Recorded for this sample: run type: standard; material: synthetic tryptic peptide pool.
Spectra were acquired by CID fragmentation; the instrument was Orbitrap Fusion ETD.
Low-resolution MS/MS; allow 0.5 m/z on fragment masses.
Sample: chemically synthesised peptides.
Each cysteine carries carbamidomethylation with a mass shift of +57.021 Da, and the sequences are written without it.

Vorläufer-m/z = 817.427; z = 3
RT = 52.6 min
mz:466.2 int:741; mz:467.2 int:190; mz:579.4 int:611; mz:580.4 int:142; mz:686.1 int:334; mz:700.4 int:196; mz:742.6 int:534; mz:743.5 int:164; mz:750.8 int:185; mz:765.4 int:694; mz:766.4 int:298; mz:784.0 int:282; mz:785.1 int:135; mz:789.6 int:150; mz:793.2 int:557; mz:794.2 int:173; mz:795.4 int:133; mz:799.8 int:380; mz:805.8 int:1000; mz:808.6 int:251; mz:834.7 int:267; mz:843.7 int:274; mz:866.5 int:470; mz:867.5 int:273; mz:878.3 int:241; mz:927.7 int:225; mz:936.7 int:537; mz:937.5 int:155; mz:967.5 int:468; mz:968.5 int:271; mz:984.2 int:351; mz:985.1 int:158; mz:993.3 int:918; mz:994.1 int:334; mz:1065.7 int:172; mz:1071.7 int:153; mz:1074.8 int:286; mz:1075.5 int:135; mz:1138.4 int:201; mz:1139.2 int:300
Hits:
* FPIKDVPLETDDLTTWLYQR | 0.90
Modified residues: none
Molecular formula: C114H172N26O34
Theoretical neutral mass: 2449.2529 Da
Intensity explained: 68%
Cleavages seen: 9 of 19
Termini: one end was not made by the enzyme
Stretches of unproven order: F1-V6, P7-D12
Matched peaks: y3 466.2, y4 579.4, y5 765.4, y6 866.5, y7 967.5, b6 700.4, b12++ 686.1, b13++ 742.6, b14++ 793.2, b15++ 843.7, b16++ 936.7, b17++ 993.3, b18++ 1074.8, b19++ 1138.4, b14-H2O++ 784.0, b16-H2O++ 927.7, b17-H2O++ 984.2, b18-H2O++ 1065.7, y3 13C 467.2, y4 13C 580.4, y5 13C 766.4, y6 13C 867.5, y7 13C 968.5